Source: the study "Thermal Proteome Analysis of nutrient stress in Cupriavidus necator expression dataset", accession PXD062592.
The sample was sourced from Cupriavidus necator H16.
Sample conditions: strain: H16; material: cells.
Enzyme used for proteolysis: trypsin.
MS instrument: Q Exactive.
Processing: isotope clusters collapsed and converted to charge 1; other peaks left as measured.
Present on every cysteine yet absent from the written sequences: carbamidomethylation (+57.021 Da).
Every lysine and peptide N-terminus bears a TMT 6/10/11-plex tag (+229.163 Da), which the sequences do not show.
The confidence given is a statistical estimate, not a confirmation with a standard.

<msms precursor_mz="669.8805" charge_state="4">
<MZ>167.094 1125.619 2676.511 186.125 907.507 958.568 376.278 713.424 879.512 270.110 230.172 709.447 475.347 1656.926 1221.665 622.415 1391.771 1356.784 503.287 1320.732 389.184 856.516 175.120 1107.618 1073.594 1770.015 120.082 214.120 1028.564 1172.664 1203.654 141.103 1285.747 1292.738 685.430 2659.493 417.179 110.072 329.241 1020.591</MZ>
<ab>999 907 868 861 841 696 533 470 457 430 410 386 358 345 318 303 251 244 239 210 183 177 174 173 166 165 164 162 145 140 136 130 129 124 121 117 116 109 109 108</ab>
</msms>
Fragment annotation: 175.120 y1 +R; 1285.747 y9; 1656.926 y13; 1770.015 y14 +L; 329.241 b1 +V; 907.507 b7; 1020.591 b8 +L; 1391.771 b12; 1172.664 b10-18; 879.512 a7; 2676.511 precursor; 230.172 cleaved tag
Peptide: VAELATALVANSPNAVRESKR with a sodium ion in place of a proton (+21.982 Da) (unlocalised) (confidence 30%); something else (confidence 70%)
Precursor neutral mass: 2675.493 Da